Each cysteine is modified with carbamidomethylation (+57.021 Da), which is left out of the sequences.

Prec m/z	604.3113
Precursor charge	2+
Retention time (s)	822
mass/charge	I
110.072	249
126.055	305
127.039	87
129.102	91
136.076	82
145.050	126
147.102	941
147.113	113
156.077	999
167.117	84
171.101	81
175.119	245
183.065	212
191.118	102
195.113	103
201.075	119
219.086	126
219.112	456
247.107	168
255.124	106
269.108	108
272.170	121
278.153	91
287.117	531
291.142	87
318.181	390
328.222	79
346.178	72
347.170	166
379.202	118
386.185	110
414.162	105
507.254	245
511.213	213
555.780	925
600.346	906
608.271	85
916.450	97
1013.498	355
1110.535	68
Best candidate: PPPSNDPGLSAR
Probability: 0.90
Other candidates: none
Modifications: none | Molecular formula: C51H82N16O18 | Error: +7.2 ppm | Share of listed intensity explained: 36% | Bonds covered: 6 of 11 | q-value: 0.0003 | Protein: Central pair complex 1 (CPC1, Q6J4H1) | Location: 858-869 | Organism: Chlamydomonas reinhardtii | Termini: one end was not made by the enzyme
Marked peaks:
m/z 167.117: a2
m/z 175.119: y1
m/z 195.113: b2
m/z 379.202: b4
m/z 414.162: int PSND
m/z 507.254: y10²⁺
m/z 511.213: int PPSND
m/z 555.780: y11²⁺
m/z 600.346: y6
m/z 608.271: b6
m/z 916.450: y9
m/z 1013.498: y10

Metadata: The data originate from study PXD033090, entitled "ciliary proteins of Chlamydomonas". Sample origin: Chlamydomonas reinhardtii. Digested with trypsin. Measured on Q Exactive HF (HCD).